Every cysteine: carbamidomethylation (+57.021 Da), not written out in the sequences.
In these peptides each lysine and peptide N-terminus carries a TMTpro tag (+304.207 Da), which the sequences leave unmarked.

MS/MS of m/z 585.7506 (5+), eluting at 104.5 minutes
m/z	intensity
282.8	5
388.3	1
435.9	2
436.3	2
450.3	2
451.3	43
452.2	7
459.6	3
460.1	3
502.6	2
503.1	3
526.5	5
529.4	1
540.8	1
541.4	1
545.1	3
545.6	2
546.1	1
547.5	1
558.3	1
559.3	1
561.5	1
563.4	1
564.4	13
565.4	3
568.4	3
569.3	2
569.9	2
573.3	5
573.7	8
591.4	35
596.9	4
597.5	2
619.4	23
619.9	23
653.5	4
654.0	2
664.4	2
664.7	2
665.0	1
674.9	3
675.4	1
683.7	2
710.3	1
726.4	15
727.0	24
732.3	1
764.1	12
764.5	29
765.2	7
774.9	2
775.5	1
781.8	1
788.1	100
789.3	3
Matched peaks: 451.3 y(1) +K, 564.4 y(2) +L, 282.8 y(2)++, 674.9 y(9)++, 653.5 b(7)++, 726.4 b(15)+++, 764.5 b(16)+++ +L, 788.1 b(17)+++ +A, 619.9 y(15)-H2O+++, 452.2 y(1) M+1, 565.4 y(2) M+1
Top candidate: AKLEAAIAEAEERGELALK [almost certain, 99%]
Mods: only the fixed ones; Error: +0.1 ppm; Matched intensity: 57%; Bond coverage: 6 of 18; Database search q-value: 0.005

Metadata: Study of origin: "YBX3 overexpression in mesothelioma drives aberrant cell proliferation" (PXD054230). Sample from Homo sapiens. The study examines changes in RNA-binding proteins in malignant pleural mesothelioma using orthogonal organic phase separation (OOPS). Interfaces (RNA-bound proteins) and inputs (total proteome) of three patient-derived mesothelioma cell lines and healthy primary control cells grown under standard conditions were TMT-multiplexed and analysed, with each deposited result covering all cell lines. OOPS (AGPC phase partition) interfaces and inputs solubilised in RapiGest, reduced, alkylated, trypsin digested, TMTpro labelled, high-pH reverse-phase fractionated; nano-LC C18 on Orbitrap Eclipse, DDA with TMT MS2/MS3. Protein cleavage by trypsin. Ions fragmented via CID. Fragments were measured at unit resolution, so match them within 0.5 m/z.